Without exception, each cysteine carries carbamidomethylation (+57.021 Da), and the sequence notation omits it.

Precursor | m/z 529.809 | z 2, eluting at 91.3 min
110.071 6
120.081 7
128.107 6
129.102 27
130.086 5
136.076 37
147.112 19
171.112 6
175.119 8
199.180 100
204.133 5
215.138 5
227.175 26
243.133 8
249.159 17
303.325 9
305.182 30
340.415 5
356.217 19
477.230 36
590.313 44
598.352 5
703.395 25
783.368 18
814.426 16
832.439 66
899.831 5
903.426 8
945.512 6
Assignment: LIELIGDTGK (confidence 0.99)
PTMs: none
Theoretical neutral mass: 1057.6019 Da
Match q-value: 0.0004
Observed mass: 1057.603 Da
Residues the ladder does not order: G6-D7
Explained peaks: [(147.112, "y1"), (204.133, "y2"), (305.182, "y3"), (477.230, "y5"), (590.313, "y6"), (703.395, "y7"), (832.439, "y8"), (227.175, "b2"), (356.217, "b3"), (129.102, "y1-H2O"), (130.086, "y1-NH3"), (814.426, "y8-H2O"), (199.180, "a2"), (171.112, "internal IG"), (215.138, "internal IE-CO"), (243.133, "internal IE")]

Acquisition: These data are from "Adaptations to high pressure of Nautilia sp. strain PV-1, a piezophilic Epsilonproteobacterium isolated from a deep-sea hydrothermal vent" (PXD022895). This sample is of Nautilia sp. PV-1 origin. Experimental condition: strain: PV-1; material: cells; genome: NZ_CP026530. Protease for the digest: trypsin. Data acquired on Q Exactive HF.